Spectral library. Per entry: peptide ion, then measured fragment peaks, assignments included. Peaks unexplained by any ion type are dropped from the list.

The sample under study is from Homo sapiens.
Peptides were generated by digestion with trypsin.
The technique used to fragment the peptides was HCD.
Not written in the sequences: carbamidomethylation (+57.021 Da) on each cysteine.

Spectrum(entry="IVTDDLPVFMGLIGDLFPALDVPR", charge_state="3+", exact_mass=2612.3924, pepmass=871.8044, m_z=[104.053, 120.081, 141.102, 169.097, 169.134, 171.113, 175.119, 185.165, 197.129, 201.124, 213.160, 229.119, 255.145, 272.172, 282.182, 286.140, 302.153, 332.109, 336.138, 344.198, 371.240, 384.225, 397.206, 433.208, 445.194, 457.760, 475.239, 486.267, 526.251, 532.260, 544.261, 599.351, 629.352, 639.337, 645.344, 657.345, 670.391, 754.399, 767.441, 853.465, 914.511, 1000.538, 1027.598, 1131.573, 1142.622, 1170.587, 1188.598, 1199.642, 1312.731], intensity=[8, 22, 4, 7, 3, 2, 7, 23, 4, 2, 17, 3, 4, 19, 2, 12, 3, 7, 5, 6, 29, 16, 6, 2, 6, 3, 3, 9, 4, 5, 10, 8, 4, 5, 9, 9, 10, 3, 100, 6, 45, 9, 13, 2, 12, 3, 12, 44, 7], annotation=["imm. M", "imm. F", "int. PA-CO", "int. PA", "int. PV-CO", "int. GL", "y1", "a2", "int. PV", "int. VT", "b2", "int. DL", "y2-NH3", "y2", "int. PAL", "int. IGD", "int. MGL", "int. TDD", "int. FMG", "int. PVF", "y3", "y7^2", "int. PALD", "int. GDLF", "int. TDDL", "y8^2", "int. PVFM", "y4", "b5-H2O", "int. PVFMG", "b5", "y5", "a6", "b6-H2O", "int. PVFMGL", "b6", "y6", "b7", "y7", "b8", "y8", "b9", "y9", "b10", "y10", "b11-H2O", "b11", "y11", "y12"])
Estimated confidence: 99%

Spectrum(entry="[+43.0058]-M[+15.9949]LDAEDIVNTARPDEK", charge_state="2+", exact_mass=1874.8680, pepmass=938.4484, m_z=[129.103, 130.087, 147.113, 191.049, 201.088, 258.145, 276.155, 304.132, 419.159, 426.197, 488.234, 490.196, 644.330, 715.372, 729.364, 816.424, 843.420, 856.379, 906.445, 929.932, 930.458, 1029.536, 1142.613, 1257.628, 1386.691, 1457.729, 1572.771, 1600.714], intensity=[18, 13, 12, 84, 7, 31, 41, 16, 17, 11, 36, 11, 15, 29, 32, 15, 35, 9, 58, 39, 100, 99, 39, 54, 39, 15, 29, 13], annotation=["y1-H2O", "y1-NH3", "y1", "b1", "int. AE", "y2-H2O", "y2", "b2", "b3", "b4-CH4SO", "y4", "b4", "y5", "y6", "y13^2", "y7", "y15^2", "b15-H2O^2", "precursor-CH4SO^2", "precursor-NH3^2", "y8", "y9", "y10", "y11", "y12", "y13", "y14", "b14"])
Estimated confidence: 99%